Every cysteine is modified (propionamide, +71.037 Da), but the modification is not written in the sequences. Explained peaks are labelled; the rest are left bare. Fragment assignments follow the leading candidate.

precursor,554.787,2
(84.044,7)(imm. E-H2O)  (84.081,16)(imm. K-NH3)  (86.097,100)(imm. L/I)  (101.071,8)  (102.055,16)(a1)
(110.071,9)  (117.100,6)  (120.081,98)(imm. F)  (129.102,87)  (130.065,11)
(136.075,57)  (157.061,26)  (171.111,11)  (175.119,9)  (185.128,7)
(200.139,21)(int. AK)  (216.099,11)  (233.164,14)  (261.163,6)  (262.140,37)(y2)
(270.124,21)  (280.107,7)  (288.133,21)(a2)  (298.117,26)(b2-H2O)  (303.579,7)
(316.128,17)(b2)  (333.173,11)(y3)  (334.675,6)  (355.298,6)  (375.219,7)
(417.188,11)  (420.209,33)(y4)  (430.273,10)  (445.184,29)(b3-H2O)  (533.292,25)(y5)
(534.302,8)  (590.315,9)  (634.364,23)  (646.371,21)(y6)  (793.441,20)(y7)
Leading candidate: EWFLLSAKD
Match confidence: almost certain, 99%
Competing matches: nothing close
Chemical formula: C53H77N11O15
Explained intensity: 57%
Protein match: Glucose-6-phosphate isomerase (GPI, Q3ZBD7)
Precursor neutral mass: 1107.559 Da
Peptide ends: one end was not made by the enzyme
Order taken from the database: E1-W2, K8-D9

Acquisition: Biological source: Bos taurus. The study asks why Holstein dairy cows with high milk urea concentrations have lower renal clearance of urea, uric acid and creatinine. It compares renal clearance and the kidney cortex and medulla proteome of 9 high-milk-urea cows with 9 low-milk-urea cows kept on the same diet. Recorded for this sample: strain: German Holstein; material: kidney cortex and medulla; medium: total mixed ration, 15% crude protein. The protease used was trypsin. The mass spectrometer was Q Exactive HF.